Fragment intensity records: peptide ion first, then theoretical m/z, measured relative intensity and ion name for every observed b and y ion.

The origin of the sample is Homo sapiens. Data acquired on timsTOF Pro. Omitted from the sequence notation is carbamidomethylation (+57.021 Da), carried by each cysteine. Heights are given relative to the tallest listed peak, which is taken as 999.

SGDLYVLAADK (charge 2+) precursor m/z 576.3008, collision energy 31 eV
260.088   999 <b3>
333.177   400 <y3>
373.172   420 <b4>
404.214   527 <y4>
517.298   448 <y5>
536.235   420 <b5>
616.366   172 <y6>
635.304   324 <b6>
779.430   717 <y7>
892.514   196 <y8>
1007.541   448 <y9>
1064.562   158 <y10>

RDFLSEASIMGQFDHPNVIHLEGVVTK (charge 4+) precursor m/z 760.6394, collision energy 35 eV
272.135   642 <b2>
410.203   347 <b7++>
441.756   450 <y8++>
453.719   999 <b8++>
503.319   248 <y5>
532.288   461 <b4>
619.320   595 <b5>
632.361   47 <y6>
653.380   579 <y12++>
668.322   559 <b12++>
721.909   569 <y13++>
745.445   445 <y7>
748.362   626 <b6>
779.423   658 <y14++>
819.400   378 <b7>
852.957   409 <y15++>
867.899   616 <b15++>
882.504   368 <y8>
906.432   564 <b8>
916.986   321 <y16++>
945.497   616 <y17++>
973.447   440 <b17++>
995.588   559 <y9>
1011.017   373 <y18++>
1019.516   259 <b9>
1022.981   543 <b18++>
1067.559   658 <y19++>
1111.075   890 <y20++>
1150.556   476 <b10>
1305.753   404 <y12>

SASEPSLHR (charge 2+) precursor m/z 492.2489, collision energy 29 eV
246.108   764 <b3>
375.151   327 <b4>
512.294   999 <y4>
609.347   758 <y5>
738.389   150 <y6>
825.421   862 <y7>
896.458   59 <y8>

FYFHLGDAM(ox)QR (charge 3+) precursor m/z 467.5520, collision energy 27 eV
311.139   902 <b2>
440.703   833 <b7++>
545.759   999 <y9++>
595.266   990 <b4>
693.298   570 <y6>
806.383   762 <y7>
943.441   938 <y8>